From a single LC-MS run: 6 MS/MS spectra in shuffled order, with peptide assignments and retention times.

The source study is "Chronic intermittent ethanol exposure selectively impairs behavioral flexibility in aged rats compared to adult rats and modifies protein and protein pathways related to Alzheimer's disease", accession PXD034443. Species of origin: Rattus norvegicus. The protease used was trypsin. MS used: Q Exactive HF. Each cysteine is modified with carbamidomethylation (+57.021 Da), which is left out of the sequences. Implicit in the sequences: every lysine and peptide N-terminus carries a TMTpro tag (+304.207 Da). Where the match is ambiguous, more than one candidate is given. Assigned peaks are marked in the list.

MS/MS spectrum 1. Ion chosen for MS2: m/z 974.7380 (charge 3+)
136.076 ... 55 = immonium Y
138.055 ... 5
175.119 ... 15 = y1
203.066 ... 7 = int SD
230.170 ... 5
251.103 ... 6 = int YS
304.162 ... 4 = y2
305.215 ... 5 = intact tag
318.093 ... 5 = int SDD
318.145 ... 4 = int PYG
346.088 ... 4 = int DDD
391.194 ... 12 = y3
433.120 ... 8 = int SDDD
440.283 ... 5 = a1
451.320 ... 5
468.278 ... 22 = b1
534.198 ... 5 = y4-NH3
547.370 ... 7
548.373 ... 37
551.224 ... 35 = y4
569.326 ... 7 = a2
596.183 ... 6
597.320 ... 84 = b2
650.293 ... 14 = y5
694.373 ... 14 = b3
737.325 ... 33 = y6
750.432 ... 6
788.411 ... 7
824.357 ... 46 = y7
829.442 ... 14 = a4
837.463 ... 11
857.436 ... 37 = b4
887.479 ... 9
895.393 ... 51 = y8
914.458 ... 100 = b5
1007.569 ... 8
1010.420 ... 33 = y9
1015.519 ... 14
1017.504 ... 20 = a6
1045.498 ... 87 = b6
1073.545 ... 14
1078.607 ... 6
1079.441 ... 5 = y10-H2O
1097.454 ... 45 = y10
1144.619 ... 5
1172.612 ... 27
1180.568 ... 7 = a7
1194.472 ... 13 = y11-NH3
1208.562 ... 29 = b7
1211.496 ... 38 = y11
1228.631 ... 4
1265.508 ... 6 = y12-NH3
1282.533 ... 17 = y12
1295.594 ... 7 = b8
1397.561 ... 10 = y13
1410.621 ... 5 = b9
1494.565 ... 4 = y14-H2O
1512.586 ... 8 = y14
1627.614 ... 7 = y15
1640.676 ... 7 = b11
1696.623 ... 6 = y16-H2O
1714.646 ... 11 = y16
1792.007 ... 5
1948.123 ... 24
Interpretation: YEPYGMYSDDDANSDASSVCSER [0.99]
RT: 67.8 min

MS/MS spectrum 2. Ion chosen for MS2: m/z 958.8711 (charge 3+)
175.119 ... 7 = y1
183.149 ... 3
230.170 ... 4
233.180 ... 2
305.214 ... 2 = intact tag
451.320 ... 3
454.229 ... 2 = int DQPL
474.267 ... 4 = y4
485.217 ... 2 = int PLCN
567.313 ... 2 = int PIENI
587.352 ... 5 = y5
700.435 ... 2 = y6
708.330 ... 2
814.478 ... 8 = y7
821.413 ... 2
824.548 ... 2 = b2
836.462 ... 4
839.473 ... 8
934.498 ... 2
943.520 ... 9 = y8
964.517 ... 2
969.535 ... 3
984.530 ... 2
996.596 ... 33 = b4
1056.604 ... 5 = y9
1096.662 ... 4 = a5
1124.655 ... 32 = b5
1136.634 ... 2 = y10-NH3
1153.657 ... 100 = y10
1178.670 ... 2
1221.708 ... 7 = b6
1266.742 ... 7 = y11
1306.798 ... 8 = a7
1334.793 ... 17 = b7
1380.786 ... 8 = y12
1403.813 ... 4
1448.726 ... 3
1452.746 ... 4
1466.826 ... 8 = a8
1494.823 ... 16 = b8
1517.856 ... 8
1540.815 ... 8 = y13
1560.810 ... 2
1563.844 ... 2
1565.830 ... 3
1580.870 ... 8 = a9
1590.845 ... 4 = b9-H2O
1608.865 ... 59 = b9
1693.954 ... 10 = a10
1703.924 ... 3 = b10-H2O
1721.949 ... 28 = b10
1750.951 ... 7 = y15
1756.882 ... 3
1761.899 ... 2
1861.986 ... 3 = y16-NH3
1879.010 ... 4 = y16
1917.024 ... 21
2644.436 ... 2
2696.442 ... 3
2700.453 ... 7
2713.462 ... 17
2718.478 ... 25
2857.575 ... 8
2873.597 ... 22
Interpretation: SKGDQPLCNIPIENILAVER [0.99]
RT: 93.6 min

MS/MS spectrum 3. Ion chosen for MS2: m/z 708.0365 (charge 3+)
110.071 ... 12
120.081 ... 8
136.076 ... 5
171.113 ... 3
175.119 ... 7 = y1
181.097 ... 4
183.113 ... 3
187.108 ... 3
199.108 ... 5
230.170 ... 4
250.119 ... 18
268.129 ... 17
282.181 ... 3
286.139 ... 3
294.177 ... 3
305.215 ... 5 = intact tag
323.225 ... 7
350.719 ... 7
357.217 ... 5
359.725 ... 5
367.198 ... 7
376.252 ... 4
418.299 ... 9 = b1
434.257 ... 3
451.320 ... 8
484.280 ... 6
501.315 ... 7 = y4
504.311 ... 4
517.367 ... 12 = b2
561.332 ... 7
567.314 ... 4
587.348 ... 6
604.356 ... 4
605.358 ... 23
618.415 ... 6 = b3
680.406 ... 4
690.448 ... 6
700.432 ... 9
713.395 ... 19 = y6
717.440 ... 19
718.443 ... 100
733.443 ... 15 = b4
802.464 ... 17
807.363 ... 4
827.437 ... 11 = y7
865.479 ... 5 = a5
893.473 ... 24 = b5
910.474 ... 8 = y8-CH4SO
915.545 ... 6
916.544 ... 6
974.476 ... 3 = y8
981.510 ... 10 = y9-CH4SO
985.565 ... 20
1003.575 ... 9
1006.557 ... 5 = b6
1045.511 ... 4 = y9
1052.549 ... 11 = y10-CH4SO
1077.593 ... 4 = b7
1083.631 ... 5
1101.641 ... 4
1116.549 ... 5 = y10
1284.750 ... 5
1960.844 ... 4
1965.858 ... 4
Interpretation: LVTDCIAAM[Oxidation]NPDNVLR [0.99]
RT: 84.9 min

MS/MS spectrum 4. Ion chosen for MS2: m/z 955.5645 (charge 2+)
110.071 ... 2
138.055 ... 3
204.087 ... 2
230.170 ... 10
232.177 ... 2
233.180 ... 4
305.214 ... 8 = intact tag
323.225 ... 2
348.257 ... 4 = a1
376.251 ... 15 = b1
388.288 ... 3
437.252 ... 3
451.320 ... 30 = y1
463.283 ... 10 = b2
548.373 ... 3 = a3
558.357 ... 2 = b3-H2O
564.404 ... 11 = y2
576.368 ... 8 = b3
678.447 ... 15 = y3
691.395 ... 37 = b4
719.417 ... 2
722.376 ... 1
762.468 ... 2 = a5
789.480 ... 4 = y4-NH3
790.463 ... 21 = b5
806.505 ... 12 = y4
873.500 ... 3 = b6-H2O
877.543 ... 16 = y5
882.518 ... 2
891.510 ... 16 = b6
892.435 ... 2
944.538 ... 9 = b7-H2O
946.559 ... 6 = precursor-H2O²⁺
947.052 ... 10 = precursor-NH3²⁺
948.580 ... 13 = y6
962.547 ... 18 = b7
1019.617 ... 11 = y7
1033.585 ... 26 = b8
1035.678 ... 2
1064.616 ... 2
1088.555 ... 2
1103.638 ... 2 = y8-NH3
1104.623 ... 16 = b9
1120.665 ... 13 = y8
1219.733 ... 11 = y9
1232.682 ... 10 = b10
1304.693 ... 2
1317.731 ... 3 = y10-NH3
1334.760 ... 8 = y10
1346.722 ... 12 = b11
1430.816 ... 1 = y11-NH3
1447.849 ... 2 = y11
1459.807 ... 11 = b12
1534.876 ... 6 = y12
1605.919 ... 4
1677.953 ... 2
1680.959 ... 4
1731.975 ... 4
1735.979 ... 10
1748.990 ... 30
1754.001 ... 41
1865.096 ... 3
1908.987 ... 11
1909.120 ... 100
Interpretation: ASIDVTAAAQNIK [0.99]
RT: 77.4 min

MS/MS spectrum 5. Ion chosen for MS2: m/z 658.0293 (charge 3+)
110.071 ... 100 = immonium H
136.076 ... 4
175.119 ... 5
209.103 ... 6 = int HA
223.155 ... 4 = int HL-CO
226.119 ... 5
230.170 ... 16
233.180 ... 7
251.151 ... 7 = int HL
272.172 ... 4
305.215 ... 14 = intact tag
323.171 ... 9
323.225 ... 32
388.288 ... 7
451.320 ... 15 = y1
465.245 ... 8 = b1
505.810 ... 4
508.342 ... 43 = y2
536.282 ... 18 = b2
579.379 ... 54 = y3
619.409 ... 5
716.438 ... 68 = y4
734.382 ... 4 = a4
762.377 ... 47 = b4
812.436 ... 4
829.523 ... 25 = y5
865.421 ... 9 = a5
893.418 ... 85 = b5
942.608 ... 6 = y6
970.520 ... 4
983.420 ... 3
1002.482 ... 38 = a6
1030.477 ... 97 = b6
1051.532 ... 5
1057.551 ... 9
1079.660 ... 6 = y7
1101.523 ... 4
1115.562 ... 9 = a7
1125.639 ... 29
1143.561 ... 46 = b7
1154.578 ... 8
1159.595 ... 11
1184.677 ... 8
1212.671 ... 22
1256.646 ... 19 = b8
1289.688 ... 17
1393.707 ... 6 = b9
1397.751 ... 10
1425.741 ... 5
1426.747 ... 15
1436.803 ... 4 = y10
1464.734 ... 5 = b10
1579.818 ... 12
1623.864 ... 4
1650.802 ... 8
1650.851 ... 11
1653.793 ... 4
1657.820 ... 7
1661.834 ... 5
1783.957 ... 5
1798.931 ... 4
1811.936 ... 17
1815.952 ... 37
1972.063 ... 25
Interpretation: CAPEMHLIHAGK [0.99]
RT: 49.9 min

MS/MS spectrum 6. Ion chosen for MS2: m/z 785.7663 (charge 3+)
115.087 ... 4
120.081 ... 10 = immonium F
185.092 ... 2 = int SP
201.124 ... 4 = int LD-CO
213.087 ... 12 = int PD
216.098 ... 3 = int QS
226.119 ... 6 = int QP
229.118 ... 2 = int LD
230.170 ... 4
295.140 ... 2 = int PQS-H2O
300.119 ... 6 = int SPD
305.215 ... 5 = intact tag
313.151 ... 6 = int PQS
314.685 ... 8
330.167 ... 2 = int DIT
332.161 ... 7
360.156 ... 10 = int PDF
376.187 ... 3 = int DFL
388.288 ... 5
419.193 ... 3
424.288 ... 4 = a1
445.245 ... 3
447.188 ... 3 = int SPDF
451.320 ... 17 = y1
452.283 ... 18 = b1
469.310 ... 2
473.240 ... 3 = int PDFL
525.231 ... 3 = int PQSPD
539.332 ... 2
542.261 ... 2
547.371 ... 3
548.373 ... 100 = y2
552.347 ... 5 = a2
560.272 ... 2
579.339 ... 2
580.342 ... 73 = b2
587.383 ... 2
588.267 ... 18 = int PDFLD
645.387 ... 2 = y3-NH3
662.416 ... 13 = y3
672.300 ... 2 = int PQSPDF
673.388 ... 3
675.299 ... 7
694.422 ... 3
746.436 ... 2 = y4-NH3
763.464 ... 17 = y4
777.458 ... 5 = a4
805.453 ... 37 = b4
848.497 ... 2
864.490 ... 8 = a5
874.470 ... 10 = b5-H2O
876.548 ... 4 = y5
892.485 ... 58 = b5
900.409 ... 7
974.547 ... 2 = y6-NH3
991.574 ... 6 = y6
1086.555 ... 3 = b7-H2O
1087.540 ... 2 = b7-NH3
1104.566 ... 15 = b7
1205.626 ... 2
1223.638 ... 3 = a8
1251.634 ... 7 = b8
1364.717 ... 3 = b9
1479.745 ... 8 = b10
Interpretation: FQPQSPDFLDITNPK [0.99]
RT: 96.3 min